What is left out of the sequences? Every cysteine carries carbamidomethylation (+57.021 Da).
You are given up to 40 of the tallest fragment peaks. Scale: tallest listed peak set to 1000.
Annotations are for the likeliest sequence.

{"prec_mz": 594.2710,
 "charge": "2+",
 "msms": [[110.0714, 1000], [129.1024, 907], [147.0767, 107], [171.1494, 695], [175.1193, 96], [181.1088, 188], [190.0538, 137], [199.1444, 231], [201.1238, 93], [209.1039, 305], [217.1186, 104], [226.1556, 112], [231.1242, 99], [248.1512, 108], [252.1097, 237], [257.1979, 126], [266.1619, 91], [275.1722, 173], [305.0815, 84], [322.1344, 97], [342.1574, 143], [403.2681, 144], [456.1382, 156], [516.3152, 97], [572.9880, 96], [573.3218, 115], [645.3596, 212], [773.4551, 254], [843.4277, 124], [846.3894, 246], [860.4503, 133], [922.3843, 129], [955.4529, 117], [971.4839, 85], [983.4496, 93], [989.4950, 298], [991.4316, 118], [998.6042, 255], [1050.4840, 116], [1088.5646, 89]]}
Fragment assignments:
  342.1574 y_2
  922.3843 y_7
  1050.4840 y_8
  266.1619 b_2
  846.3894 b_7
  983.4496 b_8
  248.1512 b_2-H2O
  955.4529 a_8
  110.0714 immonium H
First choice: HKDDVHNHW
Est. probability: 0.80

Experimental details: The biological material was derived from Caenorhabditis elegans. The digesting enzyme was chymotrypsin.